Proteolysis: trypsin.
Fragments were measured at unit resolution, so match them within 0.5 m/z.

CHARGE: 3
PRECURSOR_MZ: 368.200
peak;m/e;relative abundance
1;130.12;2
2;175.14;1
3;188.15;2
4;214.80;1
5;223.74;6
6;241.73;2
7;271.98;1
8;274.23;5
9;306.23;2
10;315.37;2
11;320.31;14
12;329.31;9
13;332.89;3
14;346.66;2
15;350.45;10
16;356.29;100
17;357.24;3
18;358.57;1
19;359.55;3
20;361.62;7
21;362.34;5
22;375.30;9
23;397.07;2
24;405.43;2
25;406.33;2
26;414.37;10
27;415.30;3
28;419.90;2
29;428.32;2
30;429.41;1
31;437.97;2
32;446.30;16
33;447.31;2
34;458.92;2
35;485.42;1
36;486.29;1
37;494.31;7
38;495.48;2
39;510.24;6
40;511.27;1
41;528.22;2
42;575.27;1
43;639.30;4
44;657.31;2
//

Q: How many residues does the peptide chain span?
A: Residues: 9.

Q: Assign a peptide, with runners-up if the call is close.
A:
  ERELEATVR (confidence 99%)

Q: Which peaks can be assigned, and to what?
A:
y4++	223.74
y2	274.23
b5-H2O++	320.31
b5++	329.31
precursor-H2O+++	362.34
y3	375.30
y4	446.30
y4 isotope	447.31

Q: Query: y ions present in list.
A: y2, y3 and y4.

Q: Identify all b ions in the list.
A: b5.